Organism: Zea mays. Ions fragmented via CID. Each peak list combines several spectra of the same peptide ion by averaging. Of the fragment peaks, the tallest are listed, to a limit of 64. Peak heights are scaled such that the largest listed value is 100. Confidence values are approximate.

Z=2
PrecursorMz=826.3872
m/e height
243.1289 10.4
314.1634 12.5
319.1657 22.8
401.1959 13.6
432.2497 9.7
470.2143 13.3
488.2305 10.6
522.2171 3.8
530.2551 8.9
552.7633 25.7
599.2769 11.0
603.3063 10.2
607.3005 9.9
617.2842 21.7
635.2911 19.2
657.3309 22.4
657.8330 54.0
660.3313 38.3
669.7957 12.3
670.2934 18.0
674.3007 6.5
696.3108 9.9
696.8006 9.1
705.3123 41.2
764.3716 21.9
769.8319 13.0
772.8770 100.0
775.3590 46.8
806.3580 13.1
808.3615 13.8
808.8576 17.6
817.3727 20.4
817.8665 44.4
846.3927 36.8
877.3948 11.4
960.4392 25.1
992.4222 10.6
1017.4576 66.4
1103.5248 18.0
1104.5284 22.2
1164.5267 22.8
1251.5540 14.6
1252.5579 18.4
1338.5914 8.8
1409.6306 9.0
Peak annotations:
b2 243.1289
b3 314.1634
y3 319.1657
b4 401.1959
y4 432.2497
b5-H2O 470.2143
b5 488.2305
y6 603.3063
a6 607.3005
b6-H2O 617.2842
b6 635.2911
y7 660.3313
y14++ 669.7957
y14++ 13C 670.2934
b7-H2O 674.3007
y15-H2O++ 696.3108
y15-NH3++ 696.8006
y15++ 705.3123
y16++ 769.8319
y8 775.3590
b8 806.3580
p-H2O++ 817.3727
p-NH3++ 817.8665
y9 846.3927
b9 877.3948
y10 960.4392
b10 992.4222
y11 1017.4576
y12 1164.5267
y13 1251.5540
y13 13C 1252.5579
y14 1338.5914
y15 1409.6306
Best candidate: LEASSFGNADGGNLGSR [very high]
Formula: C67H106N22O27
Bond coverage: 13 of 16